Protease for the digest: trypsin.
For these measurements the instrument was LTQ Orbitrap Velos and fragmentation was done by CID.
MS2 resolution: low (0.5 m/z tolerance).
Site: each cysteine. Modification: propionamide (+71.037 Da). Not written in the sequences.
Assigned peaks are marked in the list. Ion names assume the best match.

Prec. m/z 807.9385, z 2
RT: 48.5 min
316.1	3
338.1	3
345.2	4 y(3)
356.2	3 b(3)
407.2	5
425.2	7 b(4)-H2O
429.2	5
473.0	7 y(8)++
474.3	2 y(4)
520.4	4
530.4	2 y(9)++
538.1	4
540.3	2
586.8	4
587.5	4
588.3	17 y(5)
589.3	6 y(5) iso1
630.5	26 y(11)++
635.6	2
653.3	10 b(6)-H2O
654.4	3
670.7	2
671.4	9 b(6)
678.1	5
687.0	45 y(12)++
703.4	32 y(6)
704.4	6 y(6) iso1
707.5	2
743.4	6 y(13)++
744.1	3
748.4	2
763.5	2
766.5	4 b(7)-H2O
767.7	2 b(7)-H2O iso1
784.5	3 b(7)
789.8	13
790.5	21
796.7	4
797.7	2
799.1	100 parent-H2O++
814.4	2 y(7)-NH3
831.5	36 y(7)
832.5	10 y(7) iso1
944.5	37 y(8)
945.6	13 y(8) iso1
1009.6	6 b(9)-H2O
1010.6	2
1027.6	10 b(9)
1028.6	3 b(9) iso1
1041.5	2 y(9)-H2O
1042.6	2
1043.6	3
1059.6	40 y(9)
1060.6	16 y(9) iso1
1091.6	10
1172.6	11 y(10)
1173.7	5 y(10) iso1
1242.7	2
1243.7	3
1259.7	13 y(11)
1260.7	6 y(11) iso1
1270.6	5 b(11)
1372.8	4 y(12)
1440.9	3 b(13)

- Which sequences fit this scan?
  1) EILSLDIKDNEAVR [high, 99%]